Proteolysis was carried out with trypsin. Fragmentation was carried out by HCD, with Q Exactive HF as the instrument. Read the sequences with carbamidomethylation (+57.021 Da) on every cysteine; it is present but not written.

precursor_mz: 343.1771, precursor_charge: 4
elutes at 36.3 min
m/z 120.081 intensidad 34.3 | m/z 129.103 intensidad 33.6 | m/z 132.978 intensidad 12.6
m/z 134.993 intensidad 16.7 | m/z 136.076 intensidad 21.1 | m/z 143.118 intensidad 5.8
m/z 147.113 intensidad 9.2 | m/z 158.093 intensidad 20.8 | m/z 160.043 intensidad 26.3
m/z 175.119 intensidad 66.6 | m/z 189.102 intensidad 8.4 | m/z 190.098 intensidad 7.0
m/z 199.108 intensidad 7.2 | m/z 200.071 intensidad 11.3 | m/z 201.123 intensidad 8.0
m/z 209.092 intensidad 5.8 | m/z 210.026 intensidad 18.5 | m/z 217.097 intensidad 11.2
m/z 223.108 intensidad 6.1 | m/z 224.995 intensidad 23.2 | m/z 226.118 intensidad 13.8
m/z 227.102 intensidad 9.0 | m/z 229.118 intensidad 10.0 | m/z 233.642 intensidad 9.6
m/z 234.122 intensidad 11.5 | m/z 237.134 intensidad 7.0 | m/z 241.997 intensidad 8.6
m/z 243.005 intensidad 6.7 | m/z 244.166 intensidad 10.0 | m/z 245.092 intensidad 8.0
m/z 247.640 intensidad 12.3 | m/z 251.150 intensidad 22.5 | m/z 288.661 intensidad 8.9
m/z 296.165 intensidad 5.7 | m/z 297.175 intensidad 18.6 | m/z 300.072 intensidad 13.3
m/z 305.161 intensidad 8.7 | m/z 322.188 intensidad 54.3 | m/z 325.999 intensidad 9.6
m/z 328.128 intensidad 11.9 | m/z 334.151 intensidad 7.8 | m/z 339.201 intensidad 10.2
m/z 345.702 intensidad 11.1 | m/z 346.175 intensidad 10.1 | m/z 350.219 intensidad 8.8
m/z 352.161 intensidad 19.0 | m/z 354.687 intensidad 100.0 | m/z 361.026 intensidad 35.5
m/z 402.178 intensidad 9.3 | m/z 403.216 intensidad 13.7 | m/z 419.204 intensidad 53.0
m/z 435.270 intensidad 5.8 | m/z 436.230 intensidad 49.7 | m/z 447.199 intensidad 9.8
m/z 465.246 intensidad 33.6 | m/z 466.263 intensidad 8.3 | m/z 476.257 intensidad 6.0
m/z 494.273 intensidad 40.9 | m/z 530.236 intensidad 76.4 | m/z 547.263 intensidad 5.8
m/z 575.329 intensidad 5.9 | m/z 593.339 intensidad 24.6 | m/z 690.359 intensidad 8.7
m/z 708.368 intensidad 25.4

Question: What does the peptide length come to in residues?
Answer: 11 residues long.

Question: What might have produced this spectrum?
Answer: DKLHVDPENFR
Match probability: 99%

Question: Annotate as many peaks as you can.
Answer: 120.081 -> imm. F | 158.093 -> y1-NH3 | 175.119 -> y1 | 226.118 -> b2-H2O | 227.102 -> b2-NH3 | 237.134 -> int. HV | 247.640 -> b4²⁺ | 251.150 -> int. LH | 288.661 -> b5-NH3²⁺ | 297.175 -> b5²⁺ | 305.161 -> y2-NH3 | 322.188 -> y2 | 339.201 -> b3-H2O | 346.175 -> b6-NH3²⁺ | 350.219 -> int. LHV | 352.161 -> int. HVD | 354.687 -> b6²⁺ | 403.216 -> b7²⁺ | 419.204 -> y3-NH3 | 436.230 -> y3 | 465.246 -> int. LHVD | 476.257 -> b4-H2O | 494.273 -> b4 | 547.263 -> y4-H2O | 575.329 -> b5-H2O | 593.339 -> b5 | 690.359 -> b6-H2O | 708.368 -> b6

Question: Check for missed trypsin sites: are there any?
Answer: 1, on the C-terminal side of K2.

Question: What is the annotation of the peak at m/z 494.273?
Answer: The ion observed at m/z 494.273 is b4. It represents the first 4 residues (DKLH), charge 1+.

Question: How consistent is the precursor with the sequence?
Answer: Against the calculated m/z of 343.1769, the error is +0.5 ppm.